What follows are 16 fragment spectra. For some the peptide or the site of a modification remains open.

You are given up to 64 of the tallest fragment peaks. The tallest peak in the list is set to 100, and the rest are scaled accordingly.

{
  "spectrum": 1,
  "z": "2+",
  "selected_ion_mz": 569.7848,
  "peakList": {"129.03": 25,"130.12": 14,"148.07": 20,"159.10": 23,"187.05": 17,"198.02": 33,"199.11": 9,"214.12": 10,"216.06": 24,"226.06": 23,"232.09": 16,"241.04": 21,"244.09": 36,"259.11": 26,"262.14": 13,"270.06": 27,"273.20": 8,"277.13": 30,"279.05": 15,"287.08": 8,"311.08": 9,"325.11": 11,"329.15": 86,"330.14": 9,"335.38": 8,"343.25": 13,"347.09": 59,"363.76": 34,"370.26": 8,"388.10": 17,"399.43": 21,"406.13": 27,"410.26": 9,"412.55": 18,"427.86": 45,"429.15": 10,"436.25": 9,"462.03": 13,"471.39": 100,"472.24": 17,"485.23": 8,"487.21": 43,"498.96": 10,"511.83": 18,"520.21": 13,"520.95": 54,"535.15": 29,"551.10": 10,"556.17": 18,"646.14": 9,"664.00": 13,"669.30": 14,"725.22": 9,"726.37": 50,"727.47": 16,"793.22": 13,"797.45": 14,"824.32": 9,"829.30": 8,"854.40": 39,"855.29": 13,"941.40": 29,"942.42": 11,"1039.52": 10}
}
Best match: VSGAGLS[Phospho]PSRK
How sure: 99%
Error: +0.6 ppm; Bond coverage: 6 of 10; Neutral mass: 1137.555 Da
Fragment assignments: 129.03: y1-H2O, 159.10: a2, 187.05: b2, 216.06: a3, 226.06: b3-H2O, 244.09: b3, 287.08: a4, 335.38: y6-H3PO4++, 363.76: y7-H3PO4++, 399.43: y8-H3PO4++, 427.86: y9-H3PO4++, 471.39: y10-H3PO4++, 485.23: b6, 487.21: y4, 520.21: y10++, 520.95: precursor-H3PO4++, 669.30: y6-H3PO4, 726.37: y7-H3PO4, 727.47: y7-H3PO4 iso1, 797.45: y8-H3PO4, 824.32: y7, 854.40: y9-H3PO4, 855.29: y9-H3PO4 iso1, 941.40: y10-H3PO4, 942.42: y10-H3PO4 iso1, 1039.52: y10

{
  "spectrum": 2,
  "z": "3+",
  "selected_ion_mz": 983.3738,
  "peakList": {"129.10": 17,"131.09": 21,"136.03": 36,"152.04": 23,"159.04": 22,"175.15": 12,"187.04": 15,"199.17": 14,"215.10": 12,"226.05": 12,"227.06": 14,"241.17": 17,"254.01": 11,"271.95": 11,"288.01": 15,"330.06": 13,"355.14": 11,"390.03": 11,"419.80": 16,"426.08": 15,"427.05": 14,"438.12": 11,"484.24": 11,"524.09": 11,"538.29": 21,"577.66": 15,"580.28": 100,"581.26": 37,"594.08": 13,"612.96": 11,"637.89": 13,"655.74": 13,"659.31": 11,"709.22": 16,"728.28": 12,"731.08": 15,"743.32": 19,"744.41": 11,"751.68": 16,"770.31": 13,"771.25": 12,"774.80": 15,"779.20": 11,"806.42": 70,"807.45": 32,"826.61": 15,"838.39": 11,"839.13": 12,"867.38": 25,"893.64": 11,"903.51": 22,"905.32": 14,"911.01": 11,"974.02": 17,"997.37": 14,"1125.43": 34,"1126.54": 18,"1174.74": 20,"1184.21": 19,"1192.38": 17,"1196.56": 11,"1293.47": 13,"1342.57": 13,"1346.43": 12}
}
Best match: unknown
Neutral mass: 2947.100 Da

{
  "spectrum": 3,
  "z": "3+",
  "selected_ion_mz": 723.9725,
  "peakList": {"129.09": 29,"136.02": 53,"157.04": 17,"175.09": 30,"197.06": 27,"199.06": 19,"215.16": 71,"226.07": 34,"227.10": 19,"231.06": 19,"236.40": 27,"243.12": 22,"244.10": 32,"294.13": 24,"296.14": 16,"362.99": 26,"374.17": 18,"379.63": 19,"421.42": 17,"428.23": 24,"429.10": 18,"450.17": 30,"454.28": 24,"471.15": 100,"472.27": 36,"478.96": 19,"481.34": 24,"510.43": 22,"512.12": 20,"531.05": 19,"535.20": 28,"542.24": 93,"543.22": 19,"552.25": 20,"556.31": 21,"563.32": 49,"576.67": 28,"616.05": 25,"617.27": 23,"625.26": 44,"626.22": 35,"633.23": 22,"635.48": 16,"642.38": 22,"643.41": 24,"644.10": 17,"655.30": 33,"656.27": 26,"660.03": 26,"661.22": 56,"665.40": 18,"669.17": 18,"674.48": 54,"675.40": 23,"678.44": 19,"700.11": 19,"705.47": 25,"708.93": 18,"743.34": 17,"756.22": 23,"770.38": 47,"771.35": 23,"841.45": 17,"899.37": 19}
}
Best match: unidentified
Neutral mass: 2168.896 Da

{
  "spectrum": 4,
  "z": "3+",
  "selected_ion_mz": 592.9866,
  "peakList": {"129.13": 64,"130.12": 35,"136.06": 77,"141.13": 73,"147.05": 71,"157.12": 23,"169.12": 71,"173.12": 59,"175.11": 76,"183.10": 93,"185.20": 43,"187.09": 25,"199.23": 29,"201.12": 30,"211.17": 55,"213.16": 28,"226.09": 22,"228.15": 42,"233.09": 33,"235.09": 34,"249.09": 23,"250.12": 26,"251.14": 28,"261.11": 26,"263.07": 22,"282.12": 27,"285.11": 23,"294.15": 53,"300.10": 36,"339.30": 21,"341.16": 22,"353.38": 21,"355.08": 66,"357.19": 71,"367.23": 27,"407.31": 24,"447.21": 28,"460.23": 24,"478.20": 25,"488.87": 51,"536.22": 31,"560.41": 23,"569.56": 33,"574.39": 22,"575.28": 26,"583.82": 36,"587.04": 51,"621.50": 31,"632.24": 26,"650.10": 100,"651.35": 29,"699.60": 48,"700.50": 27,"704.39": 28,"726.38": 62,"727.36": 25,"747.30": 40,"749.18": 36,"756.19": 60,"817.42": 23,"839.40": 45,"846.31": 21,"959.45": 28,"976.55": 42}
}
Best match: APLVGS[Phospho]PVHLGPSQPLK
How sure: 99%
Error: +2.5 ppm; Bond coverage: 9 of 16; Neutral mass: 1775.938 Da
Fragment assignments: 141.13: a2, 147.05: y1, 169.12: b2, 282.12: b3, 357.19: y3, 447.21: y12+++, 488.87: y9++, 560.41: precursor-H3PO4+++, 569.56: y16+++, 621.50: y12-H3PO4++, 651.35: y6-H2O, 726.38: y7, 727.36: y7 iso1, 839.40: y8, 959.45: y9-NH3, 976.55: y9

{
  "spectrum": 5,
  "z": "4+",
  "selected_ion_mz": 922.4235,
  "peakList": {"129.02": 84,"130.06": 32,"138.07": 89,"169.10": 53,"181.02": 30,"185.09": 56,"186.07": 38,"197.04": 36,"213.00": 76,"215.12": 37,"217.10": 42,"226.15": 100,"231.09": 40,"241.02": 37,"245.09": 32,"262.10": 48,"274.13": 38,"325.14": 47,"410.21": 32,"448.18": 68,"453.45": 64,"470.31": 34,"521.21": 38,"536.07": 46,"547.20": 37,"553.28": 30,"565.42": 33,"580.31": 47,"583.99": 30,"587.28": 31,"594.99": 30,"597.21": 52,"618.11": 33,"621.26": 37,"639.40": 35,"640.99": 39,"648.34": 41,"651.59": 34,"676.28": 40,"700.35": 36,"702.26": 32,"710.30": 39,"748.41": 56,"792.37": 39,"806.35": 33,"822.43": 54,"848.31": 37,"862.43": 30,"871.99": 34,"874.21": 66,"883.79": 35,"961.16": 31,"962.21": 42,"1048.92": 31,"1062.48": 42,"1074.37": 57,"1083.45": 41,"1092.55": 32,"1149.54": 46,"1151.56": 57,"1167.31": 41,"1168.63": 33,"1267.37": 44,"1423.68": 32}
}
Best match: none found
Neutral mass: 3685.665 Da

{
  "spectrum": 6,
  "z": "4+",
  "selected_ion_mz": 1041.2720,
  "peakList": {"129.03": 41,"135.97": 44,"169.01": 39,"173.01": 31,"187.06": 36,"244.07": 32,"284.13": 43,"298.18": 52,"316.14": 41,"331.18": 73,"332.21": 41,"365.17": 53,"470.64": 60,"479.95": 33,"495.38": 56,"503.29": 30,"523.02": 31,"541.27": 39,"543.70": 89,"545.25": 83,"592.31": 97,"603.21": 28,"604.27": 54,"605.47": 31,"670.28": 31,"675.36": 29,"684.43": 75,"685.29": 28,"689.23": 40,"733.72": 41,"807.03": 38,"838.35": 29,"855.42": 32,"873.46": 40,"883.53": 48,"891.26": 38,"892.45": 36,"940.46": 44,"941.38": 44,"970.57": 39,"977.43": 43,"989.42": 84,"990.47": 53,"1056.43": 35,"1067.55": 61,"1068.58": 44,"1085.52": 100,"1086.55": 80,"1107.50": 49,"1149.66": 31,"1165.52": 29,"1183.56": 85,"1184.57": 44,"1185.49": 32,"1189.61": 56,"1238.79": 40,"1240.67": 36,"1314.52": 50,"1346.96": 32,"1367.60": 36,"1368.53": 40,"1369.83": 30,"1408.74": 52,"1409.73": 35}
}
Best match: no confident match
Neutral mass: 4161.059 Da

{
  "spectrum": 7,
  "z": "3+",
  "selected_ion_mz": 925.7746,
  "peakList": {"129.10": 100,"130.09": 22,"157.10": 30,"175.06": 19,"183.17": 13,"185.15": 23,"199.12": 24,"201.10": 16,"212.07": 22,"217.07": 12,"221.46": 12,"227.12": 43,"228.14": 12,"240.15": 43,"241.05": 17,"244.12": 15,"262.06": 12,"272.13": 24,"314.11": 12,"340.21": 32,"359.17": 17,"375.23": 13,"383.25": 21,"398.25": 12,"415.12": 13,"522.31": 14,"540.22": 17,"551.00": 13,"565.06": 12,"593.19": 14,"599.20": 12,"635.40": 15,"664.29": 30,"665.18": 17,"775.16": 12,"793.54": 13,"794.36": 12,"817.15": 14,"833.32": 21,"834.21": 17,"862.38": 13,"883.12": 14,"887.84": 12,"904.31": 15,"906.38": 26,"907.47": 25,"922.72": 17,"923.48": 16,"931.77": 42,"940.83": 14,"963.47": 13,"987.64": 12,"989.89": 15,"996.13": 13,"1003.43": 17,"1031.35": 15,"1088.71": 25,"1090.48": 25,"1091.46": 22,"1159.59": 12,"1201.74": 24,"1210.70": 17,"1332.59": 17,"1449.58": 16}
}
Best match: none found
Neutral mass: 2774.302 Da

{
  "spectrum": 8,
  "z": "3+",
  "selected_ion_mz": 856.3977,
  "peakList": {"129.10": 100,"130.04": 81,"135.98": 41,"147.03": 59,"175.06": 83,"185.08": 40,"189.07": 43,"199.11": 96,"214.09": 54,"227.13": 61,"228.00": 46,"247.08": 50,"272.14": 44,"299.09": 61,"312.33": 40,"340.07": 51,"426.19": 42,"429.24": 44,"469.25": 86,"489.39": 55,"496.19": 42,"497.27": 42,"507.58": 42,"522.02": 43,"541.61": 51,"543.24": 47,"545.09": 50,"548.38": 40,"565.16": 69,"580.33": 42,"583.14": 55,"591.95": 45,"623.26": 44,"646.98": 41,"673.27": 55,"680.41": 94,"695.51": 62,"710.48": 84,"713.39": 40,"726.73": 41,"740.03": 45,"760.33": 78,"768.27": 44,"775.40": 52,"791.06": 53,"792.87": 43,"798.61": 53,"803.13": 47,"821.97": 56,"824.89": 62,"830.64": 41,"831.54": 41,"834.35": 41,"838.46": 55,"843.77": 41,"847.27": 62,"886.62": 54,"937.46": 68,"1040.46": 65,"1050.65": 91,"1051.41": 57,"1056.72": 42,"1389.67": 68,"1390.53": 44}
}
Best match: unassigned
Neutral mass: 2566.171 Da

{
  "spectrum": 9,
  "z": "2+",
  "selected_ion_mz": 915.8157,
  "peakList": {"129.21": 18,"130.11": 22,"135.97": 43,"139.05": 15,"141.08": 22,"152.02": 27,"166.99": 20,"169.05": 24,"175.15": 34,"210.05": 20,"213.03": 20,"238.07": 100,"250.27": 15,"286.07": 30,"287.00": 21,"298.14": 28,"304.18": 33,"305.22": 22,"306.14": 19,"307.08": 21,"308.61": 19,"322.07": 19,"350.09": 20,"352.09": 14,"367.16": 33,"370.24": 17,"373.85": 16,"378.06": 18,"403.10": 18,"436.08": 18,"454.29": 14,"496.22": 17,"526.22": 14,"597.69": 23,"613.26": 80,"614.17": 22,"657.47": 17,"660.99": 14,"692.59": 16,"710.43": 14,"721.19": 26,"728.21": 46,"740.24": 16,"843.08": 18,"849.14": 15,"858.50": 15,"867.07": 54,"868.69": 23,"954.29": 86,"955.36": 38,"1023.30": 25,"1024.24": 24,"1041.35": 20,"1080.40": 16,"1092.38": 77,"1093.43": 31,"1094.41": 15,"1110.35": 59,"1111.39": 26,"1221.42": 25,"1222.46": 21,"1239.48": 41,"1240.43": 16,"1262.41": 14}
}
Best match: ASS[Phospho]PAESS[Phospho]PEDSGYMR
How sure: 35%
Also possible: AS[Phospho]SPAESS[Phospho]PEDSGYMR 20%; ASS[Phospho]PAES[Phospho]SPEDSGYMR 20%; AS[Phospho]SPAES[Phospho]SPEDSGYMR 15%
Neutral mass: 1829.617 Da
Fragment assignments (top candidate): 135.97: immonium Y, 141.08: b2-H2O, 175.15: y1, 298.14: a3, 526.22: y4, 613.26: y5, 614.17: y5 iso1, 710.43: b7 or y6-H2O, 728.21: y6, 867.07: precursor-H3PO4++, 954.29: y8, 955.36: y8 iso1, 1023.30: y9-H3PO4, 1110.35: y10-H3PO4, 1111.39: y10-H3PO4 iso1, 1239.48: y11-H3PO4, 1240.43: y11-H3PO4 iso1

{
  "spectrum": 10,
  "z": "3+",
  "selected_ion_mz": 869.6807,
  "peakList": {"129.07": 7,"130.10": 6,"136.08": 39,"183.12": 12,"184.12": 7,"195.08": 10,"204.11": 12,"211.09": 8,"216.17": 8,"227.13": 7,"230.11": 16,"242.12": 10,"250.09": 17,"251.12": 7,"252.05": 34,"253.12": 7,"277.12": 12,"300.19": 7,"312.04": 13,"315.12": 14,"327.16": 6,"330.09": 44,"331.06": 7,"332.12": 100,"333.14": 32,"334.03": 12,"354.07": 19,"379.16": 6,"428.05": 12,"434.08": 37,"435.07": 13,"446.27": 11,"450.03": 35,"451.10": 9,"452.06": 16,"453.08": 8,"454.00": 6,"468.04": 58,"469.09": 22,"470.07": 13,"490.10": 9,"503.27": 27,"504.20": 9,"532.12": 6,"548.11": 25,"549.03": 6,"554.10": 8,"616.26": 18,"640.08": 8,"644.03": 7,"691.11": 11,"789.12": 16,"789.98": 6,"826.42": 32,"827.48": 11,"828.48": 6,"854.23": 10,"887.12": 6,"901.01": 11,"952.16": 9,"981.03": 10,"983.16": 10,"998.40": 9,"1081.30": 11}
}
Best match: none found
Neutral mass: 2606.020 Da

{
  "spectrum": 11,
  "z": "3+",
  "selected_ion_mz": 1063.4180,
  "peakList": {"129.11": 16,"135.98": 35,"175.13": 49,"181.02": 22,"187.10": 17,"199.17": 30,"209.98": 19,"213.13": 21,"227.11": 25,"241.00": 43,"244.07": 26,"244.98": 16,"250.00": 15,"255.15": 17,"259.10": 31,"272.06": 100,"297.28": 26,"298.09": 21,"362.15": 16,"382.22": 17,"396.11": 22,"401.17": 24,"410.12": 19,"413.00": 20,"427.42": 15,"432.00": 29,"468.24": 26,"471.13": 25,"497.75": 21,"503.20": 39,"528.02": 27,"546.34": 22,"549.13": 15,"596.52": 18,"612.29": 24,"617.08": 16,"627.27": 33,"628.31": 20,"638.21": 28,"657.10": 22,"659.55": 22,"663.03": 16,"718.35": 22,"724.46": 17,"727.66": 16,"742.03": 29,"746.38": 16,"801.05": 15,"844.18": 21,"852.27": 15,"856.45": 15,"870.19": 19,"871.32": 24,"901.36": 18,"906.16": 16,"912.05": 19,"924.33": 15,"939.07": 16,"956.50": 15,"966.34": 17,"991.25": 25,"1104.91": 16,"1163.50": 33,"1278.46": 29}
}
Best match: none found
Neutral mass: 3187.232 Da

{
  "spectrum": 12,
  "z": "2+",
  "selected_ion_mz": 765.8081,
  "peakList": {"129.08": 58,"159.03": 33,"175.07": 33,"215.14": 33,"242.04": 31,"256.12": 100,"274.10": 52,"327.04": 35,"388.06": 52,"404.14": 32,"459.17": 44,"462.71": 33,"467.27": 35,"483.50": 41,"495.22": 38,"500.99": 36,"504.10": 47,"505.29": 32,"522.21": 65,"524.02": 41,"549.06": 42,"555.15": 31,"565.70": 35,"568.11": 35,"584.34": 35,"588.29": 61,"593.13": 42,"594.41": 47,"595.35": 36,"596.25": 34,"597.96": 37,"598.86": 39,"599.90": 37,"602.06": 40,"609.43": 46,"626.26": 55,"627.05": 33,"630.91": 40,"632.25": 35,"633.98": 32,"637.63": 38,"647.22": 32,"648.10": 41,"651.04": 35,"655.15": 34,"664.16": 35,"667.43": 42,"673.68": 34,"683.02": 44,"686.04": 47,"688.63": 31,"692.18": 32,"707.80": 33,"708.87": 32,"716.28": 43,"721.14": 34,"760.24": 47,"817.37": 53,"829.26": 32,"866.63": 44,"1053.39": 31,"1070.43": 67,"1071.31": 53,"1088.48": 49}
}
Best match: GTDASS[Phospho]DTQEAVNR
How sure: 85%
Also possible: GTDAS[Phospho]SDTQEAVNR 10%
Error: +1.4 ppm; Bond coverage: 8 of 13; Neutral mass: 1529.602 Da
Fragment assignments (top candidate): 159.03: b2, 175.07: y1, 274.10: b3, 327.04: b4-H2O, 388.06: y3, 459.17: y4, 588.29: y5, 716.28: y6, 817.37: y7, 1088.48: y10-H3PO4

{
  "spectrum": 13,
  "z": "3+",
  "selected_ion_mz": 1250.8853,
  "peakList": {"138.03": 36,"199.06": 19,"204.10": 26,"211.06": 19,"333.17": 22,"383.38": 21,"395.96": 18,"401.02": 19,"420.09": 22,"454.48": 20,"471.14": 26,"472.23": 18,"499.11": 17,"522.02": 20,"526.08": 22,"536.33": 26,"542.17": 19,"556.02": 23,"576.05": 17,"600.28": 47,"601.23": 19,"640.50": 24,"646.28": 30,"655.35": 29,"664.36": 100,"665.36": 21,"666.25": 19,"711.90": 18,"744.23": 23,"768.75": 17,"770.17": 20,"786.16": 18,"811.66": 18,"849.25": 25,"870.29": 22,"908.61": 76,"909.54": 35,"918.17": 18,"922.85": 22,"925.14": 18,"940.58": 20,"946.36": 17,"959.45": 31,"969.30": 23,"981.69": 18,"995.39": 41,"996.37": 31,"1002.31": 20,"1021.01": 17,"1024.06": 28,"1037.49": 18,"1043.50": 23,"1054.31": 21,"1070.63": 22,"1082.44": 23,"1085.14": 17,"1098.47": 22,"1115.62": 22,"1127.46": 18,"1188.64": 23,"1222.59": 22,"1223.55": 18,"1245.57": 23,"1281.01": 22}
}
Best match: no reliable match
Neutral mass: 3749.634 Da

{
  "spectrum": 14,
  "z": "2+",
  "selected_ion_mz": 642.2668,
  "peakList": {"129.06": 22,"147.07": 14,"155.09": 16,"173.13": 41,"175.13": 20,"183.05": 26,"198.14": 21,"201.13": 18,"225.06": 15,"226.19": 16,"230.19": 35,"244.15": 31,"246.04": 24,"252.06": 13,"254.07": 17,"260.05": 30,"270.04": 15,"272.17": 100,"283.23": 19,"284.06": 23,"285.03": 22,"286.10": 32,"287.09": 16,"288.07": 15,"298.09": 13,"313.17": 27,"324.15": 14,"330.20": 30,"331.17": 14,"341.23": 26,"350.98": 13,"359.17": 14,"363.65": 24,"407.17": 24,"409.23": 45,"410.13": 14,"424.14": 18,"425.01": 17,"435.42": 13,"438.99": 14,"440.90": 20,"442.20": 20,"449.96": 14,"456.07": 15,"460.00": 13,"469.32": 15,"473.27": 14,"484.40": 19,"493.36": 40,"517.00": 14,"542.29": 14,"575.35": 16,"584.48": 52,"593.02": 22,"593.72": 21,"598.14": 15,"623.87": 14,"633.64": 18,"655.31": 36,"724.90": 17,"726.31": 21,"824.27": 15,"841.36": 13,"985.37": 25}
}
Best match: EASGDAGEKS[Phospho]PR
How sure: 99%
Error: -0.0 ppm; Bond coverage: 5 of 11; Neutral mass: 1282.519 Da
Fragment assignments: 173.13: a2, 175.13: y1, 183.05: b2-H2O, 201.13: b2, 254.07: y2-H2O, 260.05: a3, 270.04: b3-H2O, 272.17: y2, 341.23: y3-H3PO4, 438.99: y3, 442.20: b5-H2O, 460.00: b5, 469.32: y4-H3PO4, 493.36: y10-H3PO4++, 542.29: y10++, 655.31: y6-H3PO4, 726.31: y7-H3PO4, 824.27: y7, 841.36: y8-H3PO4, 985.37: y10-H3PO4

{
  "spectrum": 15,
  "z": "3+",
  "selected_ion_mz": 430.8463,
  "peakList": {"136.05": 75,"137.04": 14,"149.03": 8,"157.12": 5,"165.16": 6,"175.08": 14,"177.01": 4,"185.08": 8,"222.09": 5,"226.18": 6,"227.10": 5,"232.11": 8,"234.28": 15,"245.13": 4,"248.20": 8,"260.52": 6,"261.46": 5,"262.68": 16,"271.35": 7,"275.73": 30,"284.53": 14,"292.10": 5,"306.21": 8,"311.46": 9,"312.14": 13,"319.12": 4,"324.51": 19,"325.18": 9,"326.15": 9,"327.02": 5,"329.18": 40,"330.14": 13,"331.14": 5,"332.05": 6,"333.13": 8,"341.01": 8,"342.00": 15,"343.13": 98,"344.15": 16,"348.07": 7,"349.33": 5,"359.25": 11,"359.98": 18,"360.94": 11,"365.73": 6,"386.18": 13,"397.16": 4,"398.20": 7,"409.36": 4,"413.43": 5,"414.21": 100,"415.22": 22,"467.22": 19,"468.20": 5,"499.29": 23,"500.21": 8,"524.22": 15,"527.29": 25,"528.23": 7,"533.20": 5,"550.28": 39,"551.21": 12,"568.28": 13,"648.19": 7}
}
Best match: RADALT[Phospho]SS[Phospho]PGR
How sure: 60%
Also possible: RADALTS[Phospho]S[Phospho]PGR 25%; RADALT[Phospho]S[Phospho]SPGR 15%
Neutral mass: 1289.517 Da
Fragment assignments (top candidate): 157.12: y1-H2O, 175.08: y1, 232.11: y2, 292.10: y5++, 312.14: y3-NH3, 325.18: b3-H2O, 329.18: y3, 343.13: b3, 349.33: b7-H3PO4++, 386.18: a4, 397.16: b4-NH3, 414.21: b4, 415.22: b4 iso1, 527.29: b5, 528.23: b5 iso1

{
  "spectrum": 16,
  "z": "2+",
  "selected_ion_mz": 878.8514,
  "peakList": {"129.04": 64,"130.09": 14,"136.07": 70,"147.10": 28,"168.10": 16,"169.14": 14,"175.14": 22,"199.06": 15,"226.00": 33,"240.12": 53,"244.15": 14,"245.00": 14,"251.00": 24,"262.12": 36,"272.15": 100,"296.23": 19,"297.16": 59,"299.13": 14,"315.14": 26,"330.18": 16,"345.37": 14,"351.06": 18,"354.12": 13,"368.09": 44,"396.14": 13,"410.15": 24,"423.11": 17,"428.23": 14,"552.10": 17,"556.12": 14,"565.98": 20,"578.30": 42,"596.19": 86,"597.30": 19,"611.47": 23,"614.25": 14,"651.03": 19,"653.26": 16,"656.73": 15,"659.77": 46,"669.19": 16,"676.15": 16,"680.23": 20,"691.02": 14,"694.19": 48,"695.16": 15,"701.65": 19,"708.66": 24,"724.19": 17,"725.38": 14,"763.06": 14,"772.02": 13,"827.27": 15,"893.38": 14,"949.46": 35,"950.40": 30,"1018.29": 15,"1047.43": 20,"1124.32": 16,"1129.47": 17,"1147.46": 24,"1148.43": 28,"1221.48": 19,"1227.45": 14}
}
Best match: EQGVES[Phospho]PGAQPASS[Phospho]PR
How sure: 90%
Also possible: EQGVES[Phospho]PGAQPAS[Phospho]SPR 10%
Error: +0.9 ppm; Bond coverage: 7 of 15; Neutral mass: 1755.688 Da
Fragment assignments (top candidate): 175.14: y1, 240.12: b2-H2O, 272.15: y2, 297.16: b3-H2O, 315.14: b3, 396.14: b4-H2O, 428.23: y4-H3PO4, 596.19: y6-H3PO4, 694.19: y6, 695.16: y6 iso1, 893.38: y8, 949.46: y10-H3PO4, 950.40: y9, 1047.43: y10

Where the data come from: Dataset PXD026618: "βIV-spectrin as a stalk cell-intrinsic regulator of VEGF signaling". Biological source: Mus musculus. Acquired on Orbitrap Fusion Lumos. The fragment scans are low resolution (about ±0.5 m/z).